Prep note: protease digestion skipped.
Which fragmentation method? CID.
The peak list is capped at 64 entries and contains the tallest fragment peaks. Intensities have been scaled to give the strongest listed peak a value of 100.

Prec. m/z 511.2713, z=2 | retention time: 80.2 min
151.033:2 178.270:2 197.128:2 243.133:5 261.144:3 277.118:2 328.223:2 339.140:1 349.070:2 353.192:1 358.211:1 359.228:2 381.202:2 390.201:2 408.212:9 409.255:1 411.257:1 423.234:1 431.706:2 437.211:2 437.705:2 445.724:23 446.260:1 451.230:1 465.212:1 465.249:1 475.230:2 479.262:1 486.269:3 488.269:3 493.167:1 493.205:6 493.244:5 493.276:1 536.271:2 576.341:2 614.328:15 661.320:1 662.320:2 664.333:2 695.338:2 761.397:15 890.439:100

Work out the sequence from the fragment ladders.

The precursor at m/z 511.2713, charge 2+, has a neutral mass of 1020.528 Da.

Reading the y ions from the C-terminus, with water plus a proton (19.018) as the start:
y2 261.144: +242.126 = possibly E + L/I, or K + N (order not shown)
y3 408.212: +147.068 = F
y4 536.271: +128.059 = Q
y5 664.333: +128.062 = Q
The whole peptide (MH+) lies 357.20 above the last y ion, matching a gap, not read here

b-ion ladder, read starting at the N-terminus, from a single proton (1.007):
b? 358.211: +357.204 = a gap, not read here
b? 486.269: +128.058 = Q
b? 614.328: +128.059 = Q
b? 761.397: +147.069 = F
b? 890.439: +129.042 = E
Gap from the last b ion to MH+ - H2O: 113.09 = L/I

Result: (357.204 Da)QQFEL, incomplete where a mass is shown. L = Leu or Ile.

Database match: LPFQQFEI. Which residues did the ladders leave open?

357.204 = LPF (calculated 357.205)
Its calculated mass is 1020.528 Da, and the precursor gives 1020.528.

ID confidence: confident
Marked peaks:
| m/z | ion |
|---|---|
| 243.133 | y2-18 |
| 261.144 | y2 |
| 277.118 | int(FE) |
| 358.211 | b3 |
| 390.201 | y3-18 |
| 408.212 | y3 |
| 486.269 | b4 |
| 536.271 | y4 |
| 614.328 | b5 |
| 664.333 | y5 |
| 761.397 | b6 |
| 890.439 | b7 |